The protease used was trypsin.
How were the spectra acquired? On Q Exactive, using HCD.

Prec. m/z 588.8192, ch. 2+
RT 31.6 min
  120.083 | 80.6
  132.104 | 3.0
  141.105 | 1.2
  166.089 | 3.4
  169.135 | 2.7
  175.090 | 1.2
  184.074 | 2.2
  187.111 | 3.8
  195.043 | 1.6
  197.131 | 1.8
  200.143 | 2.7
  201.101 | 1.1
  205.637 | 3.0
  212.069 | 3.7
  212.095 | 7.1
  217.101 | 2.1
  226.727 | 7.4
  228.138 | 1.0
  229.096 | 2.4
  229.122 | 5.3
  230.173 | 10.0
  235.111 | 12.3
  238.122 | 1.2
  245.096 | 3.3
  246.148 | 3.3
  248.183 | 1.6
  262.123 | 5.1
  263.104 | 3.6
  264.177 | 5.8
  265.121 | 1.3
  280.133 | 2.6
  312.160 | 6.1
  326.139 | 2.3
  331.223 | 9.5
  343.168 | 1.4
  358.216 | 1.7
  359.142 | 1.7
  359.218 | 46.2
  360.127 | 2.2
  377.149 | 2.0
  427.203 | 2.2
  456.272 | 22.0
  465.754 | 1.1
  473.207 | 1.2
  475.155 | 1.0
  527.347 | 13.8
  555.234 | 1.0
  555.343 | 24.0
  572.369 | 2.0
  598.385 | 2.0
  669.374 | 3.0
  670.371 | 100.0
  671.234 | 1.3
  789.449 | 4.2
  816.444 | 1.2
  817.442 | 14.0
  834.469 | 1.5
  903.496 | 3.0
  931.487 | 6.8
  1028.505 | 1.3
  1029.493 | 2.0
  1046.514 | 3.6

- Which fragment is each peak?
  y(1)+ +L 132.104
y(2)+ +N 246.148
b(1)+ +(+229.16)-E 359.218
b(2)+ +P 456.272
b(3)+ +V 555.343
b(4)+ +D 670.371
b(5)+ +F 817.442
b(6)+ +N 931.487
y(2)-H2O+ 228.138
y(2)-NH3+ 229.122
y(3)-NH3+ 343.168
b(7)-NH3+ 1028.505
a(1)+ 331.223
a(3)+ 527.347
a(5)+ 789.449
a(6)+ 903.496
int PV-CO 169.135
int PV 197.131
int NN-CO 201.101
int NN 229.096
int DF-CO 235.111
int FN 262.123
int DF 263.104
int PVD 312.160
int DFN 377.149
imm. F 120.083
cleaved tag 230.173

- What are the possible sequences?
  (+229.16)-EPVDFNNL (very high, 99%)

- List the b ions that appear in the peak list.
  b1, b2, b3, b4, b5 and b6.

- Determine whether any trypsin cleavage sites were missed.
  Zero missed sites.

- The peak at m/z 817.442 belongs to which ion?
  What appears at m/z 817.442 is b(5)+, namely the first 5 residues (EPVDF), charge 1+.

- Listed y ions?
  y1 and y2.